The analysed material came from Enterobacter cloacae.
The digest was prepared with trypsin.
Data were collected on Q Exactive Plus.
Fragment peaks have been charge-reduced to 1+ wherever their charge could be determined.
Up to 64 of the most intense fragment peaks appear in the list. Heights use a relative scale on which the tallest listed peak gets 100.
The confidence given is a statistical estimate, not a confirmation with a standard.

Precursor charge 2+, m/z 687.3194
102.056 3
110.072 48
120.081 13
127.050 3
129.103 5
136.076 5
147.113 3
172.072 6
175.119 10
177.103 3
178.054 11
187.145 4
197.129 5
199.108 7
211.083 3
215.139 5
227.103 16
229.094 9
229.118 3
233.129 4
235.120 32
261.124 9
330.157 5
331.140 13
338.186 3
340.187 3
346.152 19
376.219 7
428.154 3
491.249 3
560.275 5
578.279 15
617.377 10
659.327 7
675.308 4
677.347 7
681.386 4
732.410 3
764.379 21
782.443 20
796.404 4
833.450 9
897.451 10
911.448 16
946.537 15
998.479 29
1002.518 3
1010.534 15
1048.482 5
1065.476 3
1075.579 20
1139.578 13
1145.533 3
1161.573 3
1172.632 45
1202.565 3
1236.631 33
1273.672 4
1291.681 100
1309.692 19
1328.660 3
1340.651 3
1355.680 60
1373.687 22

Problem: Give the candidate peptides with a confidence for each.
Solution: GNGFSFSVSDTQK
Estimated confidence: 99%

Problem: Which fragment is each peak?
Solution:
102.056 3 n/a
110.072 48 n/a
120.081 13 imm(F)
127.050 3 n/a
129.103 5 y1-18
136.076 5 n/a
147.113 3 y1
172.072 6 b2
175.119 10 n/a
177.103 3 n/a
178.054 11 n/a
187.145 4 n/a
197.129 5 n/a
199.108 7 n/a
211.083 3 b3-18
215.139 5 n/a
227.103 16 n/a
229.094 9 b3
229.118 3 n/a
233.129 4 n/a
235.120 32 n/a
261.124 9 n/a
330.157 5 n/a
331.140 13 n/a
338.186 3 n/a
340.187 3 n/a
346.152 19 n/a
376.219 7 y3
428.154 3 n/a
491.249 3 y4
560.275 5 n/a
578.279 15 y5
617.377 10 n/a
659.327 7 n/a
675.308 4 n/a
677.347 7 y6
681.386 4 n/a
732.410 3 n/a
764.379 21 y7
782.443 20 n/a
796.404 4 n/a
833.450 9 n/a
897.451 10 n/a
911.448 16 y8
946.537 15 n/a
998.479 29 y9
1002.518 3 n/a
1010.534 15 n/a
1048.482 5 n/a
1065.476 3 n/a
1075.579 20 n/a
1139.578 13 n/a
1145.533 3 n/a
1161.573 3 n/a
1172.632 45 n/a
1202.565 3 y11
1236.631 33 n/a
1273.672 4 n/a
1291.681 100 n/a
1309.692 19 n/a
1328.660 3 n/a
1340.651 3 n/a
1355.680 60 n/a
1373.687 22 n/a

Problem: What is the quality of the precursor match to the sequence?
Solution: Theory gives m/z 687.3202; the error is then -1.2 ppm.